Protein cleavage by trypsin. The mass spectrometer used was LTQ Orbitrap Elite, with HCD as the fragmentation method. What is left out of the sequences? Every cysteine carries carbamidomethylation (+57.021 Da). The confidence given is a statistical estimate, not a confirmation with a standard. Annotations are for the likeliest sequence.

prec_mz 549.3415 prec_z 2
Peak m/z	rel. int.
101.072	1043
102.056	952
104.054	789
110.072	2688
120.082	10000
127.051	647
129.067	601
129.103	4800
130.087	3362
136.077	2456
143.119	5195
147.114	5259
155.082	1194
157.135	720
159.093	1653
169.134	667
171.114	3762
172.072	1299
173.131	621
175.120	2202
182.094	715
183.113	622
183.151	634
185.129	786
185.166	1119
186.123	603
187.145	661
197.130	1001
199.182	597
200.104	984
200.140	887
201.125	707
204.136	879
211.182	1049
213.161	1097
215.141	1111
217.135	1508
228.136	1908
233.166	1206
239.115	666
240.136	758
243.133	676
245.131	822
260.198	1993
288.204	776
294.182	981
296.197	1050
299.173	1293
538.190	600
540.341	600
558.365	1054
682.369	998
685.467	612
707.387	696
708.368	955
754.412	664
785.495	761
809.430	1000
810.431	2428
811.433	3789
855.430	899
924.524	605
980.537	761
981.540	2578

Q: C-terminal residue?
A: Lysine, i.e. K.

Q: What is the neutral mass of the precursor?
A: The m/z less the proton mass (1.00728), all multiplied by 2, is 1096.668 Da.

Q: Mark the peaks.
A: y1 +K = 147.11 | y2 +I = 260.20 | y5 +ANI = 558.37 | y7 +NI = 785.50 | b2 +QA = 200.10 | y1-H2O = 129.10 | y1-NH3 = 130.09 | b2-H2O = 182.09 | b7-H2O = 707.39 | b7-NH3 = 708.37 | a1 = 101.07

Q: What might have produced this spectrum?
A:
- QAINIANIIK [99%]

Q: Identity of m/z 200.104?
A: Assignment for m/z 200.104: b2, i.e. the first 2 residues (QA), charge 1+.